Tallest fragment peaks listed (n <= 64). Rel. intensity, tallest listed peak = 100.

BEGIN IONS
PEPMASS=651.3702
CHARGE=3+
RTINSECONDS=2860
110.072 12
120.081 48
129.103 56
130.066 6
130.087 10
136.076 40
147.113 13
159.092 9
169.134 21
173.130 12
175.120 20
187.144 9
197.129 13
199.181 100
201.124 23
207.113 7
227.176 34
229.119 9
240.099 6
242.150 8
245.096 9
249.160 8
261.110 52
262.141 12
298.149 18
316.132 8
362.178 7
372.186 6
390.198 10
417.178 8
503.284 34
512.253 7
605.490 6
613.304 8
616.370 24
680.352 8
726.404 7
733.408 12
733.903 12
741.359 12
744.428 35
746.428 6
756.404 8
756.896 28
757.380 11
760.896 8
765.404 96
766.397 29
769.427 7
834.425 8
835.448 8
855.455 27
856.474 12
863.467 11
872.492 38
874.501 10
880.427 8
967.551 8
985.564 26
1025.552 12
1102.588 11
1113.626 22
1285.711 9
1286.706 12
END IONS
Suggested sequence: LIPVPM(ox)ATQIQQLLQDK [99%]
PTMs: oxidation on M6; Formula: C87H150N22O26S; Theoretical neutral mass: 1951.0812 Da; Error: +3.9 ppm; Explained intensity: 62%; Bonds covered: 12 of 16; Protein match: Vam6/Vps39-like protein (VPS39, Q96JC1); Protein positions: 306-322; Protein's organism: Homo sapiens; Precursor neutral mass: 1951.089 Da; Order not fixed by the main ion series: P3-V4, P5-M6, A7-T8
Fragment assignments: 129.10 -> y1-H2O, 130.09 -> y1-NH3, 147.11 -> y1, 169.13 -> PV-CO internal, 197.13 -> PV internal, 199.18 -> a2, 227.18 -> b2, 242.15 -> QI internal, 245.10 -> PM(ox) internal, 262.14 -> y2, 316.13 -> PM(ox)A internal, 372.19 -> y3-H2O, 390.20 -> y3, 417.18 -> PM(ox)AT internal, 503.28 -> y4, 512.25 -> PVPM(ox)A internal, 613.30 -> PVPM(ox)AT internal, 616.37 -> y5, 726.40 -> y6-H2O, 733.41 -> y13-CH4SO++, 733.90 -> y13-CH4SO++ isotope, 744.43 -> y6, 756.40 -> y13-H2O++, 756.90 -> y13-NH3++, 765.40 -> y13++, 855.46 -> y7-NH3, 863.47 -> y15++, 872.49 -> y7, 967.55 -> y8-H2O, 985.56 -> y8, 1113.63 -> y9, 1285.71 -> y11, 1286.71 -> y11 isotope

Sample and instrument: Organism(s): Homo sapiens. Enzyme used for proteolysis: trypsin. For these spectra the fragmentation method was HCD.